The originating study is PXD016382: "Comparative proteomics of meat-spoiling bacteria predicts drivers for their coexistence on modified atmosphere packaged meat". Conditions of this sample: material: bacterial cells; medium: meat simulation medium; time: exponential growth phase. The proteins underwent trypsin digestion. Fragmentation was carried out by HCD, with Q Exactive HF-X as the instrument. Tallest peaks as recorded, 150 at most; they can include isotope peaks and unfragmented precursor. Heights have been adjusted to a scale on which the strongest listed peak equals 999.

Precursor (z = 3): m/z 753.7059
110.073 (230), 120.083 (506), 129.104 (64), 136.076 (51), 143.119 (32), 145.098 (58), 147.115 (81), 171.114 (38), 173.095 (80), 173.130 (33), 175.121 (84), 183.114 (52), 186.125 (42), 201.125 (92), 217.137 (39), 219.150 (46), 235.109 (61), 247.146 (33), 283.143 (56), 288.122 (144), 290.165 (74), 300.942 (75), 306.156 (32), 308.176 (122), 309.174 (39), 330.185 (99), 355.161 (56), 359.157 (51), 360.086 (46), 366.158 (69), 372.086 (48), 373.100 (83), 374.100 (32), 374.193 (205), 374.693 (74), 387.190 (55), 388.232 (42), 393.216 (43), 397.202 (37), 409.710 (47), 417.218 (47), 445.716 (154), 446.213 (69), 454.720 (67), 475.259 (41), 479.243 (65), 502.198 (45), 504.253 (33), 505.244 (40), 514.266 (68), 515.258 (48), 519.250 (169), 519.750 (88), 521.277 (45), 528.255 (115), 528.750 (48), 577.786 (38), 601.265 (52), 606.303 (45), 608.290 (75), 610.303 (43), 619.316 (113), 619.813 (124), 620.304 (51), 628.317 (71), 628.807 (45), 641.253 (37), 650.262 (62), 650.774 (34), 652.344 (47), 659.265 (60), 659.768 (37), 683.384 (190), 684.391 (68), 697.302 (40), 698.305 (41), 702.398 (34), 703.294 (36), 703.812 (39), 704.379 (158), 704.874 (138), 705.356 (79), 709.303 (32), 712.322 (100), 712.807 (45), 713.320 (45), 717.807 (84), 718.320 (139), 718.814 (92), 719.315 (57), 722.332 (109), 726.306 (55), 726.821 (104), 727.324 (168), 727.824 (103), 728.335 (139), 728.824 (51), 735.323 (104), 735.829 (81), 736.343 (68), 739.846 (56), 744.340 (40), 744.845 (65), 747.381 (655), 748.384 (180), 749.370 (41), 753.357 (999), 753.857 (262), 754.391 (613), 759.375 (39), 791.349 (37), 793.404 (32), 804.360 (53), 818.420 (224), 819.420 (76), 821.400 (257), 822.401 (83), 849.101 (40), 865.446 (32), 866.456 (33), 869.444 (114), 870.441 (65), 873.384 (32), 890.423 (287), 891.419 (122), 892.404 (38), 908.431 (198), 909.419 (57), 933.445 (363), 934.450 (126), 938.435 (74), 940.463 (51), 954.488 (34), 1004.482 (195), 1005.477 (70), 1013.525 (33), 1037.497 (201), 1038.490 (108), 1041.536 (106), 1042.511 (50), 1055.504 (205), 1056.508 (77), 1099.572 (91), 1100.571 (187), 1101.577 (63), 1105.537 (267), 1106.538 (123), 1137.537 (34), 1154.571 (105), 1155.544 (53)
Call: NNHIENVSFVTADAPEQM(ox)VK [high]
Mods: oxidation on M18 | Precursor mass error: +14.2 ppm | Explained intensity: 51% | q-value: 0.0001
Peak assignments: H immonium (110.073); F immonium (120.083); y1-H2O (129.104); int(TA-CO) (145.098); y1 (147.115); int(TA) (173.095); int(VT-CO) (173.130); int(VT-H2O) (183.114); int(VT) (201.125); int(FV-CO) (219.150); int(SF) (235.109); int(FV) (247.146); int(TAD) (288.122); b3 (366.158); y6++ (374.193); y6++ isotope (374.693); int(VTAD) (387.190); y3 (393.216); y7++ (409.710); b8-H2O++ (445.716); b8-H2O++ isotope (446.213); b8++ (454.720); b4 (479.243); y4-NH3 (504.253); b9-H2O++ (519.250); b9-H2O++ isotope (519.750); y4 (521.277); b9++ (528.255); b10++ (577.786); b5 (608.290); b11-H2O++ (619.316); b11-H2O++ isotope (619.813); b11++ (628.317); y6-CH4SO (683.384); y6-CH4SO isotope (684.391); b6 (722.332); y6 (747.381); y6 isotope (748.384); a7 (793.404); y7 (818.420); y7 isotope (819.420); b7 (821.400); b7 isotope (822.401); y8-CH4SO (869.444); y8-CH4SO isotope (870.441); b8-H2O (890.423); b8 (908.431); y8 (933.445); y8 isotope (934.450); y9 (1004.482); y9 isotope (1005.477); b9-H2O (1037.497); y10-CH4SO (1041.536); b9 (1055.504); b9 isotope (1056.508); y10 (1105.537); y10 isotope (1106.538); b10-NH3 (1137.537); b10 (1154.571)